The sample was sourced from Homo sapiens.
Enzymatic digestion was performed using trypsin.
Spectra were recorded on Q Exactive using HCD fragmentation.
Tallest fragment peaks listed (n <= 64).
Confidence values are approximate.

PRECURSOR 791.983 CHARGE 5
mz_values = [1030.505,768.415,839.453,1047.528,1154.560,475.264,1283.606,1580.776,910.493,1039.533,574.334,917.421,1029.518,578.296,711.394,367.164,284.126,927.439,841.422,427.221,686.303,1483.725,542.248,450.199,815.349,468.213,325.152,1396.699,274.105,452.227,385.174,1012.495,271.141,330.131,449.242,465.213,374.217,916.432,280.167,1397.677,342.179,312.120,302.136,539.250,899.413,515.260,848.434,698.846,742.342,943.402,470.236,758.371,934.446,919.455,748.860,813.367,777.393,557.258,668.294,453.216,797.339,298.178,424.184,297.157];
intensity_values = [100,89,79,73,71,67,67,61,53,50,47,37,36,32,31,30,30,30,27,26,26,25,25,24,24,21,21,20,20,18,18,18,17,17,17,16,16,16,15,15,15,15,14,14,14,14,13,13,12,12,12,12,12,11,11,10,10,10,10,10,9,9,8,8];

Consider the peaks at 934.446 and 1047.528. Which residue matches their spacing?
Subtraction gives 113.082, which matches the residue mass of leucine or isoleucine (L/I) (113.084).

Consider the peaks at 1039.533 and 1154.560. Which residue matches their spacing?
Gap: 115.027 | Match: aspartate (D) | Residue mass: 115.027

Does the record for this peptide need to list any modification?
No reportable modification.

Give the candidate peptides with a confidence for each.
QAAAQPHTEIPEGTTAEEAGIGDTPSLEDEAAGHVTQAR (secure)

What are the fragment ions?
271.14 → b3+
274.11 → internal-GDT
280.17 → internal-PSL-H2O
284.13 → internal-PEG
297.16 → internal-AQP
298.18 → internal-PSL
302.14 → internal-TAE
312.12 → internal-AEE-H2O
325.15 → b4-NH3+
330.13 → internal-AEE
342.18 → b4+
374.22 → y3+
385.17 → internal-PEGT
427.22 → internal-PSLE
452.23 → b5-H2O+
453.22 → b5-NH3+
465.21 → internal-PHTE
470.24 → b5+
475.26 → y4+
515.26 → b10-H2O++
542.25 → internal-PSLED
557.26 → internal-PEGTTA
574.33 → y5+
578.30 → internal-PHTEI
698.85 → y13++
711.39 → y6+
768.42 → y7+
839.45 → y8+
841.42 → y16++
910.49 → y9+
916.43 → b9-H2O+
917.42 → b9-NH3+
927.44 → y18++
934.45 → b9+
1012.50 → y20++
1029.52 → b10-H2O+
1030.51 → b10-NH3+
1039.53 → y10+
1047.53 → b10+
1154.56 → y11+
1283.61 → y12+
1396.70 → y13+
1483.73 → y14+
1580.78 → y15+